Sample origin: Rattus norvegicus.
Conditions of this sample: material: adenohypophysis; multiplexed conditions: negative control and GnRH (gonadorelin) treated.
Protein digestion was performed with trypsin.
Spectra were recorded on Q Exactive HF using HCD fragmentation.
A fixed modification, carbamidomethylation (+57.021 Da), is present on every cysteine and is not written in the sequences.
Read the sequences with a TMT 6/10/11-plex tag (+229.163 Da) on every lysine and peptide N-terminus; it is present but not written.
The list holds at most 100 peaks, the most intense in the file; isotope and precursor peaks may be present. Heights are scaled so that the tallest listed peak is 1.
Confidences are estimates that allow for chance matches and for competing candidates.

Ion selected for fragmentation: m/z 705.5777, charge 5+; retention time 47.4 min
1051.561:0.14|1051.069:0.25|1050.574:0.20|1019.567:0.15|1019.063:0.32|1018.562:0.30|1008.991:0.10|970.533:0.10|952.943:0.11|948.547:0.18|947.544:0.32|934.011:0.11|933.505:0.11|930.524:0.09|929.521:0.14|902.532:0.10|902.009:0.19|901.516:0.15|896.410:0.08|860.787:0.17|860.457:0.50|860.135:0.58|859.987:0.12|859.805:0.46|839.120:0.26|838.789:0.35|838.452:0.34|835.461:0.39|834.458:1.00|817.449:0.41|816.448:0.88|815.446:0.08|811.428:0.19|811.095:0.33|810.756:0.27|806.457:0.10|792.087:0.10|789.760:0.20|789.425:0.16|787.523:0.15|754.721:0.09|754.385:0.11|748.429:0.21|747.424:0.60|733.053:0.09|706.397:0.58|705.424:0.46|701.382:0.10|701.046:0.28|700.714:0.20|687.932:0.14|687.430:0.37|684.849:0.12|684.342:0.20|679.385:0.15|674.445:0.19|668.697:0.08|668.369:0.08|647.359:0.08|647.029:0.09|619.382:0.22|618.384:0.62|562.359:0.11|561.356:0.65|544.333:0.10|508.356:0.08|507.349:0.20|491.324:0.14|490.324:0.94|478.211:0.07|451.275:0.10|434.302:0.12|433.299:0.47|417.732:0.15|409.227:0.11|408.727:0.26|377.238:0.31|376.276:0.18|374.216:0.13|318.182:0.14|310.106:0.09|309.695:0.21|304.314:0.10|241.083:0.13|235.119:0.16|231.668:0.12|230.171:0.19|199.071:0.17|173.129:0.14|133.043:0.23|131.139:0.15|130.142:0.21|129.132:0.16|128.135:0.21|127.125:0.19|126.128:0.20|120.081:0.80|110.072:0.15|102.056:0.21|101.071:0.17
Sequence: FIQESIFGLCPHM[+15.9949]TEDNKDLIQGK [0.99]
PTMs: oxidation on M13
Calculated mass: 3522.8459 Da
Mass error: +1.7 ppm
Intensity explained: 65%
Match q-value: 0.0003
Protein match: Protein disulfide-isomerase A3 (Pdia3, P11598)
Protein positions: 235-258
Species: Rattus norvegicus
Stretches of unproven order: G8-C10, T14-D16, N17-D19
Annotated peaks: b5 834.46, b2 490.32, b5-H2O 816.45, immonium F 120.08, y3 561.36, b3 618.38, b4 747.42, y2 433.30, b5-H2O M+1 817.45, b5 M+1 835.46, y8++ 687.43, y17+++ M+1 811.10, y14-CH4SO++ M+1 1019.06, b6 947.54, b1 377.24, y14-CH4SO++ 1018.56, y14+++ M+1 701.05, y17+++ 810.76, y14++ M+1 1051.07, immonium C(cam) 133.04, b3 M+1 619.38, tag reporter 128.14, b4 M+1 748.43, tag reporter 130.14, immonium E 102.06, y14++ 1050.57, tag reporter 126.13, y14+++ 700.71, tag reporter 127.13, whole tag 230.17, y17+++ M+2 811.43, y4 674.45, y1 376.28, b6 M+1 948.55, immonium Q 101.07, internal-PH 235.12, tag reporter 129.13, immonium H 110.07, y5 787.52, tag reporter 131.14, y14-CH4SO++ M+2 1019.57, b2 M+1 491.32, b6-H2O 929.52, y8++ M+1 687.93, internal-IFG 318.18, y2 M+1 434.30, y11++ 859.99, y12++ M+1 934.01, y3 M+1 562.36, y12++ 933.51, a5 806.46, y3-NH3 544.33, y14+++ M+2 701.38, b6-H2O M+1 930.52, y13+++ M+1 668.70, y13+++ 668.37, internal-FGLC 478.21